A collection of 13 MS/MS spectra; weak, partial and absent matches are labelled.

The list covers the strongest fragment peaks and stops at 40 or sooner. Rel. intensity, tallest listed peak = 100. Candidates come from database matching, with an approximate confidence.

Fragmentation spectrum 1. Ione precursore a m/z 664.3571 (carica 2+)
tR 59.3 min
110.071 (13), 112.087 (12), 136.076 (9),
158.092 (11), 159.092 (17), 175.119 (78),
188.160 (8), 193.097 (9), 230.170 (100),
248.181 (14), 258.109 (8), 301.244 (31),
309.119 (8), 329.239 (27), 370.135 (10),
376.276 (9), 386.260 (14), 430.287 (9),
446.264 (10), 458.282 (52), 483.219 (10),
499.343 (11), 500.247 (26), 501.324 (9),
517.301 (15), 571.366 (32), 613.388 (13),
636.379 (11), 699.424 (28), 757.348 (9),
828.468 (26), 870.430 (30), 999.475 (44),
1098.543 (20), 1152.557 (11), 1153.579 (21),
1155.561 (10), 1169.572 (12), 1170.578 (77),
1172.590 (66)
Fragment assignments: 230.170 cleaved tag, 175.119 y1, 458.282 b2, 999.475 y8, 571.366 b3, 301.244 a1, 870.430 y7, 699.424 b4, 329.239 b1, 500.247 y4, 828.468 b5, 112.087 R-NH3 immonium, 158.092 y1-NH3, 370.135 y3-NH3, 483.219 y4-NH3, 757.348 y6, 430.287 a2, 258.109 int QE
Best hit: [TMT6plex]-VELQELN[Ammonia-loss]DR
Assignment confidence: moderate, 75%

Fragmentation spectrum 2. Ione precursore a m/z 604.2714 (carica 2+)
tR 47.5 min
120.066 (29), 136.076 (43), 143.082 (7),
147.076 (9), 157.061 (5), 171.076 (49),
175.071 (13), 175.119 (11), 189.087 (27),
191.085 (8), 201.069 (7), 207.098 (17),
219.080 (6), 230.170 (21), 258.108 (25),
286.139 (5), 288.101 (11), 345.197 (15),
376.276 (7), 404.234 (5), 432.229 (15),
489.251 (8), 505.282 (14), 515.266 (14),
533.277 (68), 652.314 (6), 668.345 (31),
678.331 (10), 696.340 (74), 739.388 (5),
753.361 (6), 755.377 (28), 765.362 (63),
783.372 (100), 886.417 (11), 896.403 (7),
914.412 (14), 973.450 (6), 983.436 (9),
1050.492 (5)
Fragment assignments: 783.372 b5, 696.340 b4, 533.277 b3, 765.362 b5-H2O, 136.076 Y immonium, 668.345 a4, 120.066 y1, 755.377 a5, 189.087 y2-H2O, 230.170 cleaved tag, 207.098 y2, 432.229 b2, 345.197 b1, 515.266 b3-H2O, 505.282 a3, 914.412 b6, 175.071 int SS, 886.417 a6, 678.331 b4-H2O, 983.436 b7-H2O, 147.076 int SS-CO, 191.085 int SM-CO, 201.069 int SM-H2O, 896.403 b6-H2O, 219.080 int SM, 157.061 int SS-H2O, 404.234 a2
Best hit: [TMT6plex]-DSTYSMSST
Assignment confidence: very strong, 99%
Mods: a TMT 6/10/11-plex tag on the N-terminus | Molecular formula: C46[13C]4H79N10[15N]O21S | Bond coverage: 8 of 8 | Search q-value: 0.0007 | Cleavage: one end was not made by the enzyme

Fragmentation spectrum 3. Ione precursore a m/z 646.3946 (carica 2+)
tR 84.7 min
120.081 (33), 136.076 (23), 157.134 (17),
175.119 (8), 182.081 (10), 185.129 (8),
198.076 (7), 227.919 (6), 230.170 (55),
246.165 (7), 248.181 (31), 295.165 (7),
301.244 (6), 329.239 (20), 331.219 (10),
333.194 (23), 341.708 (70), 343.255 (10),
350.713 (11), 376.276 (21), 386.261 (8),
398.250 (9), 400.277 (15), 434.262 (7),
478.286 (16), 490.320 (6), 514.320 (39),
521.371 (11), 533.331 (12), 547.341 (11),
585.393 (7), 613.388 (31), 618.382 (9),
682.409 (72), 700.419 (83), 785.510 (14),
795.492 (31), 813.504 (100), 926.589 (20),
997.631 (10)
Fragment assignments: 813.504 b6, 700.419 b5, 682.409 b5-H2O, 230.170 cleaved tag, 514.320 b3, 613.388 b4, 795.492 b6-H2O, 136.076 Y immonium, 329.239 b1, 926.589 b7, 157.134 int LA-CO, 400.277 b2, 785.510 a6, 997.631 b8, 182.081 y1, 185.129 int LA, 295.165 y2, 585.393 a4, 301.244 a1
Best hit: [TMT6plex]-VANVSLLALY
Assignment confidence: very strong, 99%
Mods: a TMT 6/10/11-plex tag on the N-terminus | Molecular formula: C58[13C]4H103N12[15N]O16 | Bond coverage: 9 of 9 | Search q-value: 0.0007 | Cleavage: one end was not made by the enzyme

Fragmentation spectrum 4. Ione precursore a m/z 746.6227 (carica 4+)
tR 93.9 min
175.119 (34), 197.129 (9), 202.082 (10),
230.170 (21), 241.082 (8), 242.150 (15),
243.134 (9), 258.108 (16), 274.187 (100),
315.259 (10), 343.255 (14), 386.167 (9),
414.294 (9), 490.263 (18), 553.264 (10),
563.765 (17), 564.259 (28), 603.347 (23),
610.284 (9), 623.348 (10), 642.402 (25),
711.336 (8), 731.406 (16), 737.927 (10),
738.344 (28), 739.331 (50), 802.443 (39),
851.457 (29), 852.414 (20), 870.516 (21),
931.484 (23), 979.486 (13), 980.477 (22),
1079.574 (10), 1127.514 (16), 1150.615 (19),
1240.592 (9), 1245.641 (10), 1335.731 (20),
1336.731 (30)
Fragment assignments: 274.187 y2, 739.331 b4, 802.443 y7, 175.119 y1, 931.484 y8, 603.347 y5, 980.477 b6, 230.170 cleaved tag, 852.414 b5, 490.263 y4, 731.406 y6, 1127.514 b7, 258.108 int QE, 242.150 int LQ, 1245.641 y11, 202.082 int SN, 553.264 b2, 610.284 b3, 1240.592 b8, 243.134 int Q[Deamidated]L, 386.167 int QEQ, 711.336 a4
Best hit: [TMT6plex]-YC[Carbamidomethyl]GQ[Deamidated]LQM[Oxidation]IQEQISNLEAQITDVR
Assignment confidence: strong, 95%
Mods: a TMT 6/10/11-plex tag on the N-terminus, carbamidomethylation on C2, deamidation on Q4 and oxidation on M7 | Molecular formula: C123[13C]4H208N33[15N]O44S2 | Bond coverage: 15 of 22 | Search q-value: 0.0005

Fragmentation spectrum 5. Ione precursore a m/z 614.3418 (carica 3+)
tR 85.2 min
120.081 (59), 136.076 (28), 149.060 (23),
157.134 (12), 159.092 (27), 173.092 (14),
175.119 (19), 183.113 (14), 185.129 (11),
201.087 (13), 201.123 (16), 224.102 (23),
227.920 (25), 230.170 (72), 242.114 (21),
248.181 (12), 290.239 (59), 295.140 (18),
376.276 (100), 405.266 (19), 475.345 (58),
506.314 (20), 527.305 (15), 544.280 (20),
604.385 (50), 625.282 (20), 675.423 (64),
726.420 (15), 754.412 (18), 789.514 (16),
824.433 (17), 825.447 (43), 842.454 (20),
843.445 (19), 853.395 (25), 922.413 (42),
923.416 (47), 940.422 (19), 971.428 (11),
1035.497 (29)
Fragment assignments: 376.276 y1, 230.170 cleaved tag, 675.423 y4, 475.345 y2, 604.385 y3, 923.416 b6-H2O+i, 922.413 b6-H2O, 1035.497 b7-H2O, 853.395 b5, 625.282 b3, 842.454 b6-H3PO4, 940.422 b6, 527.305 b3-H3PO4
Best hit: [TMT6plex]-S[Phospho]LDLDSIIAEVK[TMT6plex]
Assignment confidence: moderate, 80%

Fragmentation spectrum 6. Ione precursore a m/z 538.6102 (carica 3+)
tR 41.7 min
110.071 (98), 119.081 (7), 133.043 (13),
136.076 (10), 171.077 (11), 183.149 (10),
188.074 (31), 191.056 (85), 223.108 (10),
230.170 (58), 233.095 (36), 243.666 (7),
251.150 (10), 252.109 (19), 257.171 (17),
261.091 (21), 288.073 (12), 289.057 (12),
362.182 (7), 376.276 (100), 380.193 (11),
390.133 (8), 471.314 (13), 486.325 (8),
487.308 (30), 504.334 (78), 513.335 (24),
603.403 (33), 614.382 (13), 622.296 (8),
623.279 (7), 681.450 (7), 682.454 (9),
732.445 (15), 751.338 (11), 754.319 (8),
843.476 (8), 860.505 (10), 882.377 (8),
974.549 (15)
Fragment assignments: 376.276 y1, 110.071 H immonium, 504.334 y2, 230.170 cleaved tag, 233.095 a2, 603.403 y3, 487.308 y2-NH3, 261.091 b2, 252.109 int HN, 732.445 y4, 974.549 y6, 380.193 int ELH, 860.505 y5, 251.150 int LH, 390.133 b3, 843.476 y5-NH3, 486.325 y2-H2O, 754.319 b6, 882.377 b7, 362.182 int ELH-H2O
Best hit: MEELHNQEVQK[TMT6plex]
Assignment confidence: very strong, 99%
Mods: a TMT 6/10/11-plex tag on K11 | Molecular formula: C65[13C]4H113N18[15N]O23S | Bond coverage: 8 of 10 | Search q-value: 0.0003

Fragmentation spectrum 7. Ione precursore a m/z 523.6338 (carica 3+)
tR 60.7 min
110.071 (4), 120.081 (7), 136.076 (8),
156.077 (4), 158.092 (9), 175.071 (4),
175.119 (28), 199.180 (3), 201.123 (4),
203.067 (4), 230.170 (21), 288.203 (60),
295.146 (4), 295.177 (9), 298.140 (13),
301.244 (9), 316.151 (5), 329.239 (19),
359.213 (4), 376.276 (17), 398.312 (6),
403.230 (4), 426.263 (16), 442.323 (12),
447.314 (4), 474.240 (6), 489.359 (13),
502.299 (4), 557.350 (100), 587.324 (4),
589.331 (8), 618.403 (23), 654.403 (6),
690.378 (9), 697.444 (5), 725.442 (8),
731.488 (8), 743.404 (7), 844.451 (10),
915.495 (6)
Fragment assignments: 557.350 b3, 288.203 y2, 175.119 y1, 230.170 cleaved tag, 329.239 b1, 442.323 b2, 844.451 y8, 158.092 y1-NH3, 301.244 a1, 690.378 y6, 725.442 b5, 589.331 y5, 743.404 y7-H2O, 654.403 b4, 915.495 y9, 697.444 a5, 403.230 y3, 502.299 y4
Best hit: [TMT6plex]-VIDPAT[Dehydrated]ATSVDLR
Assignment confidence: moderate, 70%
Close rivals: [TMT6plex]-VIDPATAT[Dehydrated]SVDLR [very weak, 10%]
These differ only in where the modification sits.

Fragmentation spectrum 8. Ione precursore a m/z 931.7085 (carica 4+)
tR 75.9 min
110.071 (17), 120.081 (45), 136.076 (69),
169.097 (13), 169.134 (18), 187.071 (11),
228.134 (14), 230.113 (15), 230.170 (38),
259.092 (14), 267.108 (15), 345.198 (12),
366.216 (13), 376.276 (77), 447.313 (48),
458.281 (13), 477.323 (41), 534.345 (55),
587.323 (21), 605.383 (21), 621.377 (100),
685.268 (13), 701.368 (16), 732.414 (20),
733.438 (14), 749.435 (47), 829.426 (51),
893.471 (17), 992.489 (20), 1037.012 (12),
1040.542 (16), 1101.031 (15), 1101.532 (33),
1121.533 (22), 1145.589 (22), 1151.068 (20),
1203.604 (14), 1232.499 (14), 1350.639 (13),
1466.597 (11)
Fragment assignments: 621.377 y4, 376.276 y1, 136.076 Y immonium, 534.345 y3, 829.426 b5, 447.313 y2, 749.435 y5, 230.170 cleaved tag, 1101.532 b16(2+), 1121.533 b7, 587.323 b3, 1151.068 b17(2+), 992.489 b6, 732.414 y5-NH3, 110.071 H immonium, 701.368 b4, 230.113 int TQ, 267.108 int EH, 228.134 int VQ, 1350.639 b9, 366.216 y5-H2O(2+), 458.281 b2, 345.198 b1
Best hit: [TMT6plex]-DIENQYETQITQ[Deamidated]IEHEVSSSGQEVQSSAK[TMT6plex]
Assignment confidence: weak, 55%
Close rivals: [TMT6plex]-DIENQYETQITQIEHEVSSSGQ[Deamidated]EVQSSAK[TMT6plex] [very weak, 25%]; [TMT6plex]-DIENQYETQITQIEHEVSSSGQEVQSSAK[TMT6plex] with an M+1 precursor [very weak, 5%]

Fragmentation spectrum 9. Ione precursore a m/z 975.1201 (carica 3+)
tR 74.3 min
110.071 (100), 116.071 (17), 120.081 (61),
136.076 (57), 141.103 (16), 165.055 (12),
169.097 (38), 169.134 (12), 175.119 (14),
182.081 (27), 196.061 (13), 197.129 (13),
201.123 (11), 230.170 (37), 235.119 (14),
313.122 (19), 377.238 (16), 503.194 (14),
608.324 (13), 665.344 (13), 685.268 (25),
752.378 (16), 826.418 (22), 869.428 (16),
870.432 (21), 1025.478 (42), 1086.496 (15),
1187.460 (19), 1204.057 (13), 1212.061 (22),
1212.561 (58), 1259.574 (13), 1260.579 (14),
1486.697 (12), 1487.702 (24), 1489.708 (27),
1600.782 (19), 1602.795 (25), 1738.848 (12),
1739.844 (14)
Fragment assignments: 136.076 Y immonium, 230.170 cleaved tag, 1602.795 b13, 826.418 b6, 175.119 y1
Best hit: [TMT6plex]-SSSTAYM[Oxidation]QLSSLTSEDSAVYYC[Carbamidomethyl]AR with an M+1 precursor
Assignment confidence: weak, 45%
Close rivals: [TMT6plex]-FC[Carbamidomethyl]QEMGPDGRC[Carbamidomethyl]FC[Carbamidomethyl]HAWRQVPR [very weak, 15%]
More than one peptide fits the precursor and some of the fragments.

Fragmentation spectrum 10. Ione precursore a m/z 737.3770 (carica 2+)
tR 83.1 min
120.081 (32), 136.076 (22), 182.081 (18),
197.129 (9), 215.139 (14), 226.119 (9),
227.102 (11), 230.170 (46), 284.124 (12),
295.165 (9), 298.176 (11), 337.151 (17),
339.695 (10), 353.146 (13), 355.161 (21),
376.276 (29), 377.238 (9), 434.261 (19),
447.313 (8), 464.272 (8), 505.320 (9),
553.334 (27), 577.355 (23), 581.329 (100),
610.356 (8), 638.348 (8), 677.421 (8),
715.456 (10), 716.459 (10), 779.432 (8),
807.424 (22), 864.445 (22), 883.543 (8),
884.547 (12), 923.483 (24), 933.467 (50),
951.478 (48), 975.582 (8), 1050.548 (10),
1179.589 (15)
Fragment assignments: 581.329 b3, 933.467 b7-H2O, 951.478 b7, 230.170 cleaved tag, 120.081 F immonium, 553.334 a3, 923.483 a7, 136.076 Y immonium, 864.445 b6, 807.424 b5, 434.261 b2, 182.081 y1, 1179.589 b9, 284.124 int PEG, 227.102 int PE, 1050.548 b8, 295.165 y2, 377.238 b1, 779.432 a5
Best hit: [TMT6plex]-FGFPEGSVELY
Assignment confidence: very strong, 99%
Mods: a TMT 6/10/11-plex tag on the N-terminus | Molecular formula: C68[13C]4H101N12[15N]O20 | Bond coverage: 9 of 10 | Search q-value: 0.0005 | Cleavage: one end was not made by the enzyme

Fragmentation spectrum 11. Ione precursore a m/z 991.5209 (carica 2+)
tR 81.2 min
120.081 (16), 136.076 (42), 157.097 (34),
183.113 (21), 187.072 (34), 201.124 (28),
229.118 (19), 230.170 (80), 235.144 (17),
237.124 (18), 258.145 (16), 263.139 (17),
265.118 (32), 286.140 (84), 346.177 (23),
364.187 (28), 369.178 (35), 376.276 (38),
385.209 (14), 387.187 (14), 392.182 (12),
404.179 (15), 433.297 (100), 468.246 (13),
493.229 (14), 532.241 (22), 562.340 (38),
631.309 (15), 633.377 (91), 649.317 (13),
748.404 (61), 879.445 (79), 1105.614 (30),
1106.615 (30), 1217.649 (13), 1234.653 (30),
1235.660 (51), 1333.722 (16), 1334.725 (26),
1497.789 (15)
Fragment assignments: 433.297 y2, 633.377 y4, 286.140 b3, 230.170 cleaved tag, 879.445 y6, 748.404 y5, 136.076 Y immonium, 376.276 y1, 562.340 y3, 157.097 b2, 187.072 int GE, 265.118 int TY, 1106.615 y8+i, 1105.614 y8, 364.187 int VTY, 201.124 int VT, 1334.725 y10+i, 346.177 int VTY-H2O, 183.113 int VT-H2O, 229.118 int EV, 237.124 int TY-CO, 235.144 int YV-CO, 263.139 int YV, 1333.722 y10, 258.145 a3, 631.309 b6-H2O, 387.187 int GEVT, 493.229 int EVTY, 385.209 b4, 649.317 b6, 468.246 b5-H2O, 392.182 int YVE
Best hit: VGEVTYVELLMDAEGK[TMT6plex]
Assignment confidence: very strong, 99%
Mods: a TMT 6/10/11-plex tag on K16 | Molecular formula: C85[13C]4H145N18[15N]O29S | Bond coverage: 11 of 15 | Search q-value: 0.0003

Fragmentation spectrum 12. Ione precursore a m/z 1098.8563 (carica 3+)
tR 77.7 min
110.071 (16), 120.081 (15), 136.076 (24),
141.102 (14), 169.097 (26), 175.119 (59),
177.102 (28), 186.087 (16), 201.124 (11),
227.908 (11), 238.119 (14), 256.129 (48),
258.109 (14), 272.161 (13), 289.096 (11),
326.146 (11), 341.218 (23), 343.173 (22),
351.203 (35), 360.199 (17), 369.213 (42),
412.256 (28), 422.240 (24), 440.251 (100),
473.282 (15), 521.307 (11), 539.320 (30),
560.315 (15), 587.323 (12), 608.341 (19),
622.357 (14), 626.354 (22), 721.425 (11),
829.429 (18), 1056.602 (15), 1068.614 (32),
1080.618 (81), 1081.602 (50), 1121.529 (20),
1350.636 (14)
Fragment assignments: 136.076 Y immonium, 1121.529 b7, 829.429 b5, 110.071 H immonium, 1350.636 b9, 587.323 b3
Best hit: [TMT6plex]-DIENQYETQITQIEHEVSSSGQEVQSS
Assignment confidence: weak, 60%

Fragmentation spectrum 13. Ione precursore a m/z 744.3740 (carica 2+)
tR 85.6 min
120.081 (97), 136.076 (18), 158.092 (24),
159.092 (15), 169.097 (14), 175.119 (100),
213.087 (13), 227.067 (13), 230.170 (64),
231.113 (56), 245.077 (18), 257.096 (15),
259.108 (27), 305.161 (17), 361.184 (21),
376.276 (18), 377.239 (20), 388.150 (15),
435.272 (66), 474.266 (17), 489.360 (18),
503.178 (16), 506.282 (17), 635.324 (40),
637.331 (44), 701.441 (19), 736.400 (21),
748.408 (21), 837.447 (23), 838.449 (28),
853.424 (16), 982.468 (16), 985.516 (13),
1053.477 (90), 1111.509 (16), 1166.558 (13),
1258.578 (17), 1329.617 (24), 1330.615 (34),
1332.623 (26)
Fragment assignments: 175.119 y1, 120.081 F immonium, 1053.477 b7, 435.272 y3, 230.170 cleaved tag, 637.331 y5, 635.324 b3, 158.092 y1-NH3, 748.408 b4, 377.239 b1, 506.282 b2, 305.161 y2-NH3, 1111.509 y9, 853.424 y7, 982.468 y8, 1166.558 b8
Best hit: [TMT6plex]-FEELCSDLFR
Assignment confidence: very strong, 99%
Mods: a TMT 6/10/11-plex tag on the N-terminus | Molecular formula: C64[13C]4H103N14[15N]O20S | Bond coverage: 8 of 9 | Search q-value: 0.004

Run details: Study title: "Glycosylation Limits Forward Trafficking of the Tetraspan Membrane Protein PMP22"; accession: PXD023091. The material is from Homo sapiens. Experimental condition: strain: HEK293; material: cell lysate; treatment: anti-myc co-immunoprecipitation (PMP22 bait); extract: anti-myc immunoprecipitate; method: TMT 6-plex, MudPIT LC-MS/MS. The enzyme used for digestion was trypsin. The spectra were recorded with HCD fragmentation.